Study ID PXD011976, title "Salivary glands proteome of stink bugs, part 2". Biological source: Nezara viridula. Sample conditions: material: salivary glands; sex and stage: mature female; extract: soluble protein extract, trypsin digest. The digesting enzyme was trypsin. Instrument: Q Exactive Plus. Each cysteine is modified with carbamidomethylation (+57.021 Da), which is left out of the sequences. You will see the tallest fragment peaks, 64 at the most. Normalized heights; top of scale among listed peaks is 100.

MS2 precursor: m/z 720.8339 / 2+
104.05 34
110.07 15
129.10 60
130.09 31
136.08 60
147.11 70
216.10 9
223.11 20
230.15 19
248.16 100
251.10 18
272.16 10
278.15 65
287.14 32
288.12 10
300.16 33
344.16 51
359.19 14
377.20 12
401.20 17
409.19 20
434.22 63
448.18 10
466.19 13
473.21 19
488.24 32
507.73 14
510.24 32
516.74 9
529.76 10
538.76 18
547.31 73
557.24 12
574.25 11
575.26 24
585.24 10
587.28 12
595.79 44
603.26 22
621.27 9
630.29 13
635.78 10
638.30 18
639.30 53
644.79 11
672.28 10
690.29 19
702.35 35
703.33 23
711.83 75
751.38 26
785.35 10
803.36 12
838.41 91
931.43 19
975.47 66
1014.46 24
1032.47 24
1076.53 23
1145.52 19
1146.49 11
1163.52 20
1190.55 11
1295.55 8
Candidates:
1. YSNTHSLQTMMK - 99%
Calculated mass: 1439.6537 Da
Protein's organism: Nezara viridula
Residues the ladder does not order: none
Assigned peaks: y7 838.41, precursor-H2O^2 711.83, y1 147.11, y8 975.47, y2 278.15, imm Y 136.08, y1-H2O 129.10, y11^2 639.30, y10^2 595.79, imm M 104.05, y8^2 488.24, y4 510.24, y1-NH3 130.09, y6 751.38, b9-H2O 1014.46, a5 575.26, b9 1032.47, y9 1076.53, b5 603.26, y3 409.19, a2 223.11, b10 1163.52, b6 690.29, b8 931.43, b2 251.10, y5 638.30, y9^2 538.76, imm H 110.07, b9-H2O^2 507.73, y11-H2O^2 630.29, b4 466.19, b7 803.36, y10-NH3^2 587.28, b10-NH3 1146.49, y10 1190.55, b4-H2O 448.18, b5-H2O 585.24, b6-H2O 672.28, y9-H2O^2 529.76, y5-NH3 621.27, b9^2 516.74, int. NT 216.10